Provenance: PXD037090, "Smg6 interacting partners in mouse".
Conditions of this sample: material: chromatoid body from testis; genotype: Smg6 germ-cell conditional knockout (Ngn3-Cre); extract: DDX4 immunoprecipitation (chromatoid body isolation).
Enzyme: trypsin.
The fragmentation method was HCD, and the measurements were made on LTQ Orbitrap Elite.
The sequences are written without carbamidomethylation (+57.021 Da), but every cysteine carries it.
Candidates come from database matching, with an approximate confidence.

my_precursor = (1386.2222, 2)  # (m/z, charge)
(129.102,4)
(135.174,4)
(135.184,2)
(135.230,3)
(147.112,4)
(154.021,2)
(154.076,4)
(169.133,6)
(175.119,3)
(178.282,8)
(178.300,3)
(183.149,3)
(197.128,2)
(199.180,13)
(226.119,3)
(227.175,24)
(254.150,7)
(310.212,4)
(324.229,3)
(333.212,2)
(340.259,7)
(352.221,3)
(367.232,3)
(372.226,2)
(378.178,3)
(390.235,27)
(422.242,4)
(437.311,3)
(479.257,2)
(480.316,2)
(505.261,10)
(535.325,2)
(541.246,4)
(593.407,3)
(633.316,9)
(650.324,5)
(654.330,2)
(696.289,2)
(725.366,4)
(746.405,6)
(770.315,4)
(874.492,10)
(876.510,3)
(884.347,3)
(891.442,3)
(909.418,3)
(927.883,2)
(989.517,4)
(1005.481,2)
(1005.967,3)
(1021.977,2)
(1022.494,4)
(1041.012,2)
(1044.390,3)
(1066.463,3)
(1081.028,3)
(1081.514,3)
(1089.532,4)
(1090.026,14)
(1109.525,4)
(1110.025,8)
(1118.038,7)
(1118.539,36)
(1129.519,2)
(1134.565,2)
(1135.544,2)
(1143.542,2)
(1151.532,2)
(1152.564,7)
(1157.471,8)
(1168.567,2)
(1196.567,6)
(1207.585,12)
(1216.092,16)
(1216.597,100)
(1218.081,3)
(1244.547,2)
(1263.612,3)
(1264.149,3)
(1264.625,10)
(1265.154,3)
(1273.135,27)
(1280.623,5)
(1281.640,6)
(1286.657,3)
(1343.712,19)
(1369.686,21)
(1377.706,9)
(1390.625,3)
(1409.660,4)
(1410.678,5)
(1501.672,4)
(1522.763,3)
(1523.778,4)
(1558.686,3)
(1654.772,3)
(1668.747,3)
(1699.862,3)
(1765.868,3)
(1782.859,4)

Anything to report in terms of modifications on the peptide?
Yes, the peptide is modified: deamidation on Q16.

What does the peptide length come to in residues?
It contains 26 residues.

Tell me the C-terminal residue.
Lysine [K].

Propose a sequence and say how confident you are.
#1 LILPVGPAGGNQMLEQ[Deamidated]YDKLQDGSVK, good, 95%

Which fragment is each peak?
y23++	1216.597
y21++	1118.539
y24++	1273.135
y4+	390.235
b2+	227.175
y20++	1090.026
a2+	199.180
y23-H2O++	1207.585
y5+	505.261
y11-NH3+	1264.625
y8+	874.492
y6+	633.316
p-NH3++	1377.706
y21-NH3++	1110.025
b3+	340.259
internal-PVG	254.150
internal-PV-CO	169.133
y7+	746.405
y11+	1281.640
y12+	1410.678
y9+	989.517
internal-LPV	310.212
internal-PVGPA	422.242
y21-H2O++	1109.525
y1+	147.112
y13+	1523.778
y1-H2O+	129.102
y15+	1782.859
internal-LPVG	367.232
y20-H2O++	1081.028
b4+	437.311
internal-GPA	226.119
y24-H2O++	1264.149
b6+	593.407
b24++	1263.612
y18++	1005.967
internal-ILP	324.229
b17-NH3+	1765.868
y14+	1654.772
y20-NH3++	1081.514
y10-H2O+	1134.565
internal-PV	197.128
y10-NH3+	1135.544
y3+	333.212
y4-H2O+	372.226

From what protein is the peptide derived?
Protein-L-isoaspartate(D-aspartate) O-methyltransferase (Pcmt1, P23506), residues 179 to 204.

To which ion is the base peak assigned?
m/z 1216.597 is y23++: the last 23 residues (PVGPAGGNQMLEQYDKLQDGSVK), charge 2+.

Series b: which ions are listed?
b2, b3, b4, b6 and b24.